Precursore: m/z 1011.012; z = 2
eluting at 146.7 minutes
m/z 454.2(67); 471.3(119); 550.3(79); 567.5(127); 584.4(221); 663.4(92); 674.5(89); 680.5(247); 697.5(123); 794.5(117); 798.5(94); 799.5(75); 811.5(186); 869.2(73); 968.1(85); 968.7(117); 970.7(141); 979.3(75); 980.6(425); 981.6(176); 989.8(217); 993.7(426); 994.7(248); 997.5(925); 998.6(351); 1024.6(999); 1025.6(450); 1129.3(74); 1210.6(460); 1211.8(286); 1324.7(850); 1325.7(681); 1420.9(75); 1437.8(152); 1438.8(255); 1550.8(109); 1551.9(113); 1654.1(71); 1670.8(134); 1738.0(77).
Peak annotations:
b(4)-NH3: 454.2
b(4): 471.3
b(5)-NH3: 567.5
b(5): 584.4
b(6)-NH3: 680.5
b(6): 697.5
b(7)-NH3: 794.5
y(7): 798.5
b(7): 811.5
y(15)^2: 869.2
b(8)-NH3: 980.6
b(8)-NH3 isotope: 981.6
b(8): 997.5
b(8) isotope: 998.6
y(9): 1024.6
y(9) isotope: 1025.6
y(10): 1210.6
y(10) isotope: 1211.8
y(11): 1324.7
y(11) isotope: 1325.7
y(12)-NH3: 1420.9
y(12): 1437.8
y(13): 1550.8
y(13) isotope: 1551.9
b(14): 1670.8
Sequence: [Carbamidomethyl]-LNGELINWPESFNVFGK
Confidence: weak
Lower-ranked matches: LNGE[Carbamidomethyl]LINWPESFNVFGK - very weak
Localization is not certain.
Neutral mass: 2020.009 Da

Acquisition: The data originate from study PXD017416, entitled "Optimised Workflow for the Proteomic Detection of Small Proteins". This sample is of Bacillus subtilis subsp. subtilis str. 168 origin. Conditions of this sample: strain: 168 trp+; material: cells; extract: Lys-C digest; method: LTQ Orbitrap Elite, CID. Acquired with CID fragmentation. MS2 resolution: low (0.5 m/z tolerance).